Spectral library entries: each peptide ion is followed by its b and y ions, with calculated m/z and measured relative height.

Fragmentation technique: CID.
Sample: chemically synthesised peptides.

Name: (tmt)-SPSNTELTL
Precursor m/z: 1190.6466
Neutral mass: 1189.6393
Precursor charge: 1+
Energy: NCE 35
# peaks
501.287(5) [b3] 615.330(15) [b4] 716.378(17) [b5] 845.420(95) [b6]
874.452(37) [y8] 958.504(100) [b7] 1059.552(95) [b8]

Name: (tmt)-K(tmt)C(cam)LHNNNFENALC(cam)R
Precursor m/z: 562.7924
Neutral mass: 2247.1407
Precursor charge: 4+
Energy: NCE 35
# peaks
175.119(3) [y1] 333.205(3) [b4+++] 335.150(9) [y2] 371.220(11) [b5+++]
409.234(31) [b6+++] 430.775(6) [b3++] 447.248(83) [b7+++] 448.234(26) [y3]
455.216(6) [y7++] 496.271(57) [b8+++] 499.305(23) [b4++] 519.271(23) [y4]
539.285(100) [b9+++] 554.581(83) [y13+++] 556.326(9) [b5++] 577.300(26) [b10+++]
587.428(3) [b1] 600.979(40) [b11+++] 613.347(9) [b6++] 626.280(6) [y10++]
633.314(51) [y5] 638.673(3) [b12+++] 670.369(14) [b7++] 692.017(9) [b13+++]
743.903(14) [b8++] 762.356(34) [y6] 808.424(9) [b9++] 909.425(9) [y7]
1023.468(3) [y8]

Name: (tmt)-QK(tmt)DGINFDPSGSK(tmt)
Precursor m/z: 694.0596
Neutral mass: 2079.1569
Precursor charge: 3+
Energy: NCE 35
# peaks
352.711(4) [y5++] 358.229(5) [b1] 376.276(3) [y1] 415.760(73) [b3++]
444.271(6) [b4++] 463.308(3) [y2] 500.813(14) [b5++] 520.329(8) [y3]
557.835(27) [b6++] 607.361(8) [y4] 631.369(11) [b7++] 688.882(3) [b8++]
704.414(100) [y5] 715.487(1) [b2] 737.409(3) [b9++] 780.925(1) [b10++]
809.435(1) [b11++] 819.441(7) [y6] 830.514(4) [b3] 861.975(4) [y12++]
887.535(1) [b4] 966.509(3) [y7] 1000.619(3) [b5] 1080.552(3) [y8]
1250.658(7) [y10] 1376.757(4) [b8]

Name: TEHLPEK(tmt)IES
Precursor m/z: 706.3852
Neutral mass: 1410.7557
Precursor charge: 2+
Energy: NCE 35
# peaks
368.156(27) [b3] 466.269(1) [y6++] 481.241(34) [b4] 522.811(3) [y7++]
532.801(8) [b7++] 578.293(1) [b5] 589.343(16) [b8++] 591.340(21) [y8++]
653.864(29) [b9++] 655.861(1) [y9++] 834.477(1) [y5] 931.530(100) [y6]
1044.614(11) [y7]

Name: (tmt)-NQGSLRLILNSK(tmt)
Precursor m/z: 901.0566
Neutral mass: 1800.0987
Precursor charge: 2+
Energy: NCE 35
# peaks
344.213(23) [b1] 376.276(100) [y1] 463.308(41) [y2] 472.272(18) [b2]
529.293(18) [b3] 536.856(5) [y7++] 577.351(55) [y3] 593.398(9) [y8++]
616.325(23) [b4] 636.914(9) [y9++] 665.424(27) [y10++] 669.906(23) [b10++]
690.435(82) [y4] 713.422(23) [b11++] 729.409(59) [b5] 803.519(36) [y5]
885.510(77) [b6] 916.603(45) [y6] 998.594(5) [b7] 1072.704(14) [y7]
1111.678(55) [b8] 1185.788(14) [y8] 1224.763(36) [b9] 1272.820(14) [y9]
1329.842(27) [y10] 1338.806(32) [b10] 1425.838(73) [b11] 1457.900(23) [y11]

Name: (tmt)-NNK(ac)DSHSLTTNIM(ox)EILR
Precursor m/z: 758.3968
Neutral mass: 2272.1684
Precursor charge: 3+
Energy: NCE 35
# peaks
288.203(4) [y2] 314.684(1) [b3++] 344.213(2) [b1] 372.198(2) [b4++]
401.287(3) [y3] 415.714(1) [b5++] 452.750(5) [y7++] 458.256(4) [b2]
484.243(29) [b6++] 527.759(51) [b7++] 530.330(5) [y4] 584.301(23) [b8++]
628.362(16) [b3] 634.825(25) [b9++] 677.365(18) [y5] 685.349(15) [b10++]
722.385(9) [y12++] 742.371(22) [b11++] 743.389(100) [b4] 790.449(14) [y6]
798.913(30) [b12++] 823.414(10) [y14++] 830.421(12) [b5] 872.430(12) [b13++]
904.492(18) [y7] 908.467(3) [y15++] 936.952(9) [b14++] 965.489(2) [y16++]
967.479(4) [b6] 993.494(11) [b15++] 1005.540(52) [y8] 1050.036(15) [b16++]
1054.511(7) [b7] 1106.587(37) [y9] 1167.596(2) [b8] 1219.672(15) [y10]
1268.643(2) [b9] 1306.703(18) [y11] 1369.691(1) [b10]

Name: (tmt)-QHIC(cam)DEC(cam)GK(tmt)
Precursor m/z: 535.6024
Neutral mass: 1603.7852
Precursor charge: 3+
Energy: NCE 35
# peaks
188.642(1) [y1++] 217.152(2) [y2++] 248.147(16) [b2++] 297.168(10) [y3++]
304.690(9) [b3++] 358.229(10) [b1] 361.689(5) [y4++] 376.276(46) [y1]
384.705(29) [b4++] 419.202(4) [y5++] 433.297(98) [y2] 442.218(100) [b5++]
495.288(89) [b2] 499.218(60) [y6++] 506.740(82) [b6++] 555.760(16) [y7++]
586.755(28) [b7++] 593.328(80) [y3] 608.372(55) [b3] 615.266(7) [b8++]
624.289(5) [y8++] 722.370(31) [y4] 768.402(7) [b4] 837.397(37) [y5]
883.429(8) [b5] 997.428(12) [y6] 1012.472(7) [b6]

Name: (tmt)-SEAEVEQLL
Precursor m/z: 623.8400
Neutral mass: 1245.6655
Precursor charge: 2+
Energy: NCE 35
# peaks
245.186(22) [y2] 373.245(22) [y3] 502.287(89) [y4] 601.356(44) [y5]
646.325(22) [b4] 745.393(67) [b5] 874.436(33) [b6] 1002.494(100) [b7]

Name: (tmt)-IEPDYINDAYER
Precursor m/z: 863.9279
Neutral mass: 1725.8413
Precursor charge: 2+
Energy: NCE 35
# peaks
304.162(1) [y2] 343.254(20) [b1] 467.225(3) [y3] 472.297(56) [b2]
522.243(2) [y8++] 538.262(86) [y4] 569.350(2) [b3] 628.283(4) [y10++]
653.289(7) [y5] 684.377(85) [b4] 692.804(3) [y11++] 767.332(9) [y6]
847.440(32) [b5] 880.416(9) [y7] 960.524(17) [b6] 1043.479(100) [y8]
1074.567(5) [b7] 1158.506(5) [y9] 1189.594(82) [b8] 1255.559(86) [y10]
1260.631(12) [b9] 1384.602(26) [y11] 1423.694(7) [b10] 1552.737(14) [b11]

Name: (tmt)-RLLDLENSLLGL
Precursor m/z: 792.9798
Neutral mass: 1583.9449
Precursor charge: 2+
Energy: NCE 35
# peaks
302.207(1) [y3] 386.271(2) [b1] 485.300(6) [b6++] 542.322(10) [b7++]
585.838(54) [b8++] 612.439(5) [b3] 642.380(84) [b9++] 698.922(100) [b10++]
727.466(93) [b4] 840.550(5) [b5] 858.493(5) [y8] 969.593(9) [b6]
1083.636(5) [b7] 1170.668(8) [b8] 1283.752(17) [b9] 1396.836(2) [b10]
1453.858(1) [b11]

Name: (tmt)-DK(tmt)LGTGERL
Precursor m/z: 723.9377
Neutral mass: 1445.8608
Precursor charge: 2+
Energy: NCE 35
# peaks
288.203(6) [y2] 345.197(10) [b1] 474.267(2) [y4] 515.818(4) [b6++]
551.843(100) [y8++] 575.315(4) [y5] 580.340(12) [b7++] 632.336(4) [y6]
658.390(63) [b8++] 702.455(14) [b2] 745.420(4) [y7] 815.539(6) [b3]
872.561(2) [b4] 1102.678(12) [y8] 1159.672(10) [b7]

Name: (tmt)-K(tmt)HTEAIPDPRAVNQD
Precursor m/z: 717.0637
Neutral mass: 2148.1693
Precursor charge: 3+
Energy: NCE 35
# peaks
477.792(2) [b4++] 513.311(8) [b5++] 569.853(23) [b6++] 675.893(100) [b8++]
781.882(1) [y14++] 799.406(48) [y7] 1011.485(2) [y9]

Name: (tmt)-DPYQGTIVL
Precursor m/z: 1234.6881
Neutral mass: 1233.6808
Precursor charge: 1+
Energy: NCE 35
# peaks
345.197(2) [b1] 605.313(6) [b3] 630.382(1) [y6] 733.372(17) [b4]
790.393(8) [b5] 890.498(13) [y8] 891.441(35) [b6] 1004.525(79) [b7]
1103.593(100) [b8]